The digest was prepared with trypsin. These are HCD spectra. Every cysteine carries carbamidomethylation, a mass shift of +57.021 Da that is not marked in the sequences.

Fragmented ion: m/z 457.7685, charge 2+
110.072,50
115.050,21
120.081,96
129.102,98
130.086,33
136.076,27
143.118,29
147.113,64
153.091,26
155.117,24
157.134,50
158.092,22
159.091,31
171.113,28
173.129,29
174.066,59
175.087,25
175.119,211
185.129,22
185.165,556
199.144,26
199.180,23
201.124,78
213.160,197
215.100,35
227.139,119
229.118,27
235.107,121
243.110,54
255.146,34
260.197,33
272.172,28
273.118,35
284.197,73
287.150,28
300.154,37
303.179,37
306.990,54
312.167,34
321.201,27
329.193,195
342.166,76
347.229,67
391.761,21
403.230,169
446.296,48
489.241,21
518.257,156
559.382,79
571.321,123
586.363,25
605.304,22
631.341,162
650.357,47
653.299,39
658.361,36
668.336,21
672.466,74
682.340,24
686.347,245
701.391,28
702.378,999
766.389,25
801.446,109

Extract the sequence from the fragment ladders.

The precursor has m/z 457.7685 and charge 2+, which gives a neutral mass of 913.522 Da.

y series, reading in from the C-terminus, initial value water plus a proton (19.018):
y1 175.119: +156.101 = R
y3 403.230: +228.111 = a gap that could be D + L/I, or E + V, or M + P
y4 518.257: +115.027 = tentatively D
y5 631.341: +113.084 = L/I
y6 702.378: +71.037 = A
y7 801.446: +99.068 = V
Gap from the last y ion to MH+: 113.08 = L/I

We read the b series from the N-terminus, starting from a proton (1.007):
b2 213.160: +212.153 = a gap that could be L/I + V
b3 284.197: +71.037 = A

These singly charged ions give only part of the sequence: LVAL[gap 115.027][gap 228.111]R. Read L as L or I.

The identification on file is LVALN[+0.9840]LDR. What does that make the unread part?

N[+0.9840] weighs 115.027, for the gap of 115.027.
LD weighs 228.111, for the gap of 228.111.
Peptide mass: 913.523 Da (calculated).

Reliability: 0.99
Peak annotations:
* 702.378 = y6+
* 185.165 = a2+
* 175.119 = y1+
* 213.160 = b2+
* 403.230 = y3+
* 631.341 = y5+
* 518.257 = y4+
* 801.446 = y7+
* 201.124 = internal-LN[+0.9840]-CO
* 284.197 = b3+
* 157.134 = internal-AL-CO
* 300.154 = internal-ALN[+0.9840]
* 273.118 = y2-NH3+
* 143.118 = internal-VA-CO
* 171.113 = internal-VA
* 229.118 = internal-LN[+0.9840]
* 185.129 = internal-AL
* 158.092 = y1-NH3+